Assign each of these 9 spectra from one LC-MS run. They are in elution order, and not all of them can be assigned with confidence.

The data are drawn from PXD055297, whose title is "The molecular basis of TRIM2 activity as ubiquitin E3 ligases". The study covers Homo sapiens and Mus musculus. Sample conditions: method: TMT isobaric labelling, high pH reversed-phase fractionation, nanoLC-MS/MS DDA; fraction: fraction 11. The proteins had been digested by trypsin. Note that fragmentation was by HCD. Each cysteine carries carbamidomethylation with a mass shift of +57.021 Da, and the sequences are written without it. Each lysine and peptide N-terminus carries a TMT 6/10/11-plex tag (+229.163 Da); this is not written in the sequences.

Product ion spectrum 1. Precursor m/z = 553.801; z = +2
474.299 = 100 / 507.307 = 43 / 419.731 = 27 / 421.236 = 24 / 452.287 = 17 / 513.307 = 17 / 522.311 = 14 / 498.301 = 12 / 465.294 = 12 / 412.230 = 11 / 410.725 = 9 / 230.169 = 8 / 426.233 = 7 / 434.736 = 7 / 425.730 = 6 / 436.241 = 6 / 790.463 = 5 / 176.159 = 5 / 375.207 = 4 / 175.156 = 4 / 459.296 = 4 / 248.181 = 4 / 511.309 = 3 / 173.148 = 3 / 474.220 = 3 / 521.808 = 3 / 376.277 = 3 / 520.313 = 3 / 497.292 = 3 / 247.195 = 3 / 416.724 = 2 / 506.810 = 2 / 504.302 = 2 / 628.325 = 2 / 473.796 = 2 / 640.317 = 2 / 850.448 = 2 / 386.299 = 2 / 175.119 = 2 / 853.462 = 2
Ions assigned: none
Leading candidate: not identified

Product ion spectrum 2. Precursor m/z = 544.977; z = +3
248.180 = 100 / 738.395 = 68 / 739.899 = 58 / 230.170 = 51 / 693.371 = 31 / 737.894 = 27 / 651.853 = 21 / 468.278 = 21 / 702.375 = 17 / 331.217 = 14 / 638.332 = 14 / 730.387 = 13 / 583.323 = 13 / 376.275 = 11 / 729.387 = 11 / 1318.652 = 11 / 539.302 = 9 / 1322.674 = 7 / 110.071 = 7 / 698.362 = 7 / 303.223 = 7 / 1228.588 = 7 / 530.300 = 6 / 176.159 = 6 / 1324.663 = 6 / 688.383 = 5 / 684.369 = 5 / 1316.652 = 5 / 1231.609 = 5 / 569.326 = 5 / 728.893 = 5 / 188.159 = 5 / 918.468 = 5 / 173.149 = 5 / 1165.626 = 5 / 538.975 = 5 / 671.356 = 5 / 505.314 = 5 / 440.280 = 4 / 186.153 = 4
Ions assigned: 376.275 = y1+, 583.323 = y8++, 651.853 = y9++, 331.217 = b1+, 468.278 = b2+, 569.326 = b3+, 303.223 = a1+, 440.280 = a2+, 538.975 = p-H2O+++, 539.302 = p-NH3+++, 110.071 = Imm-H, 230.170 = cleaved tag
Leading candidate: THTTVSNTWK
Chance of being right: 30%
Not ruled out: other 70%

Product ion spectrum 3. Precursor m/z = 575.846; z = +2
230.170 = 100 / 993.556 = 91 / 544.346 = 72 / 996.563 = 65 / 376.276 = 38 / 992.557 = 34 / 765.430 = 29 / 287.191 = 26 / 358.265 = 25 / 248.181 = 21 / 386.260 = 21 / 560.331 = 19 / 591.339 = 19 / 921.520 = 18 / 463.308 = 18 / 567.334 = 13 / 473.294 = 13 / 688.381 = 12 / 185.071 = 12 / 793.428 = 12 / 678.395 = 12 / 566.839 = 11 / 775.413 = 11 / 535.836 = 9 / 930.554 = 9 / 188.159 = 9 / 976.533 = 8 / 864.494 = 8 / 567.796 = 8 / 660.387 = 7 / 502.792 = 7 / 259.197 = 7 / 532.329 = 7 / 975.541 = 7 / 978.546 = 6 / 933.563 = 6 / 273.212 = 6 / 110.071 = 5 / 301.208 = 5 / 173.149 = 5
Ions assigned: 376.276 = y1+, 463.308 = y2+, 678.395 = y4+, 765.430 = y5+, 864.494 = y6+, 287.191 = b1+, 386.260 = b2+, 473.294 = b3+, 688.381 = b5+, 775.413 = b6+, 660.387 = y4-H2O+, 259.197 = a1+, 358.265 = a2+, 566.839 = p-H2O++, 567.334 = p-NH3++, 230.170 = cleaved tag
Leading candidate: GVSSQSK
Chance of being right: 90%
Calculated monoisotopic mass: 1149.6759 Da; Explained intensity: 43%; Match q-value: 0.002

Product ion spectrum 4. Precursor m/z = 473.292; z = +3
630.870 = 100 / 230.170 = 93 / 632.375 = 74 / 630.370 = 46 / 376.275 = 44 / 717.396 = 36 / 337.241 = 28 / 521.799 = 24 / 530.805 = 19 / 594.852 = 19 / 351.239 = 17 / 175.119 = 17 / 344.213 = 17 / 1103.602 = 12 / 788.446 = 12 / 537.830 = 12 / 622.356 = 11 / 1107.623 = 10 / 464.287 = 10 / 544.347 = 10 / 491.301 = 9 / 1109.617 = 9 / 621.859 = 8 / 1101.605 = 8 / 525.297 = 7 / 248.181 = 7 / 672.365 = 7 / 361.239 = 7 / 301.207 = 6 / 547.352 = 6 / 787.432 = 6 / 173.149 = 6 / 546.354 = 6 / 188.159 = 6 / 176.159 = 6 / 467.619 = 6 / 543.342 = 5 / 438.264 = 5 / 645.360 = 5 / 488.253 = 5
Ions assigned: none
Leading candidate: no confident match

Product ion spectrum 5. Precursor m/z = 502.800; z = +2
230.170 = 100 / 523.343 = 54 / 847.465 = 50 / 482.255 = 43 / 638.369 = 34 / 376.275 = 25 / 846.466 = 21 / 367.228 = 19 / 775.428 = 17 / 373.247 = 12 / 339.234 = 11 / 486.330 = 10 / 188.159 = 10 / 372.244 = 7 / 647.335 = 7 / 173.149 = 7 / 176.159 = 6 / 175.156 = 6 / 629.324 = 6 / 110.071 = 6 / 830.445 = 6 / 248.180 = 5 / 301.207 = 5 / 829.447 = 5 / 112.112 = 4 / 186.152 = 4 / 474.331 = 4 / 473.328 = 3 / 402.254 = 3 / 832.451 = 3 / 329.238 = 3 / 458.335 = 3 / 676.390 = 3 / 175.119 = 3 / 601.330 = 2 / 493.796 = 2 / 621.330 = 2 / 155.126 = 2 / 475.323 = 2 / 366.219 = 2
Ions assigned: none
Leading candidate: no confident match

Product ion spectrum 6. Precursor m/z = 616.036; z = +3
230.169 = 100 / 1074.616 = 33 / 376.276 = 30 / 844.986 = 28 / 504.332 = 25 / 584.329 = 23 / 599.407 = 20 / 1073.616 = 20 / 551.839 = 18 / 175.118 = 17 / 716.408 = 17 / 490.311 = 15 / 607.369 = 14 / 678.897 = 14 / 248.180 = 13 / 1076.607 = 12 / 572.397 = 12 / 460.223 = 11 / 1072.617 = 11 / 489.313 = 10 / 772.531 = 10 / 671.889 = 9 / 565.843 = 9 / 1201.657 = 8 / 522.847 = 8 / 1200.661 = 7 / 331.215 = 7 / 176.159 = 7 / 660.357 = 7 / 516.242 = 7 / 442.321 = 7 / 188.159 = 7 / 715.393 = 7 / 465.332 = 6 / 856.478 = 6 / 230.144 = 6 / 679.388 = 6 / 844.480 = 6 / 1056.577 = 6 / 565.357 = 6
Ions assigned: none
Leading candidate: none found

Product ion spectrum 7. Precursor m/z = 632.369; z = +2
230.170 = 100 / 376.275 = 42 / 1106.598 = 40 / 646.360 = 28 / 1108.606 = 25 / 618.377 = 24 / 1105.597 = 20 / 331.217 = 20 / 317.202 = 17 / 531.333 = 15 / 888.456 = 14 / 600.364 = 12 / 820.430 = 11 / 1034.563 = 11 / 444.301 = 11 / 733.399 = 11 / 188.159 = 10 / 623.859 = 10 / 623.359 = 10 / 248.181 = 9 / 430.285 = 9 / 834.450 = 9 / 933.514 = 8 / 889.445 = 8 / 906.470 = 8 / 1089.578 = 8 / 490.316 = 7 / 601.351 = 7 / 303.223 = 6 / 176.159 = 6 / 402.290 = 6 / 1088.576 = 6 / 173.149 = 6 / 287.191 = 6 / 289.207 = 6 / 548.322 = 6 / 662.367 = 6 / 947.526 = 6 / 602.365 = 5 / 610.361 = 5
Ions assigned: 376.275 = y1+, 490.316 = y2+, 618.377 = y3+, 733.399 = y4+, 834.450 = y5+, 947.526 = y6+, 317.202 = b1+, 430.285 = b2+, 531.333 = b3+, 646.360 = b4+, 888.456 = b6+, 600.364 = y3-H2O+, 601.351 = y3-NH3+, 289.207 = a1+, 402.290 = a2+, 623.359 = p-H2O++, 623.859 = p-NH3++, 230.170 = cleaved tag
Leading candidate: SLTDQNK
Chance of being right: 90%
Calculated monoisotopic mass: 1262.7236 Da; Explained intensity: 58%; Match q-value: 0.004; From protein: Rearranged L-myc fusion sequence (Rlf, A2A7F4); Taxon: Mus musculus

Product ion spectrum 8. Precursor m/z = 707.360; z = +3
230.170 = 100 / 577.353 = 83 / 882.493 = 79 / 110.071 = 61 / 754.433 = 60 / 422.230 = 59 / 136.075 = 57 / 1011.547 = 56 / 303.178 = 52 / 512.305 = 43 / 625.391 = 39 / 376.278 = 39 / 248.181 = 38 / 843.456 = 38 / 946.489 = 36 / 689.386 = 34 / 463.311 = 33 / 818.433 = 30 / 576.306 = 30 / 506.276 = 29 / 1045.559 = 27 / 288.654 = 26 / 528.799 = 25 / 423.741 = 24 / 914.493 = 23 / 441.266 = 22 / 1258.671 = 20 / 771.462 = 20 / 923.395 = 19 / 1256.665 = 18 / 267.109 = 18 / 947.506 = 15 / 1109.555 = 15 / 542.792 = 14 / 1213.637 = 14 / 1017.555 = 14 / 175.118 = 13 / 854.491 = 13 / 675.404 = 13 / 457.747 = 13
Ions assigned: none
Leading candidate: unknown
Seems to contain ions of: M[Oxidation]QALEQYPAHENSK, charge 3, m/z 707.37; its peaks: 376.278 = y1+, 463.311 = y2+, 577.353 = y3+, 689.386 = b4+, 818.433 = b5+, 843.456 = y5+, 914.493 = y6+, 946.489 = b6+, 1011.547 = y7+, 1109.555 = b7+

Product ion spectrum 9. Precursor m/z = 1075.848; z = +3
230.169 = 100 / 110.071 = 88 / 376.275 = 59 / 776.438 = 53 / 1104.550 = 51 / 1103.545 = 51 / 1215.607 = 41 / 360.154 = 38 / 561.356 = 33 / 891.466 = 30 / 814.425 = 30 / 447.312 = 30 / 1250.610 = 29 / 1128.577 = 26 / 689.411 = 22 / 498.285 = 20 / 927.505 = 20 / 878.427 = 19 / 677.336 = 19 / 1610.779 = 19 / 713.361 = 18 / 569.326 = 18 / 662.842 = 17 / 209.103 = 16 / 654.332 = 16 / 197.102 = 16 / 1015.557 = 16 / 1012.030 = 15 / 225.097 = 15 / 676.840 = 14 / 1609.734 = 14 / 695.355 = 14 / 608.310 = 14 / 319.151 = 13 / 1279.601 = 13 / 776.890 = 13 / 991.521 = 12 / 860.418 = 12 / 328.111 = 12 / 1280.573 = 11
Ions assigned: none
Leading candidate: unidentified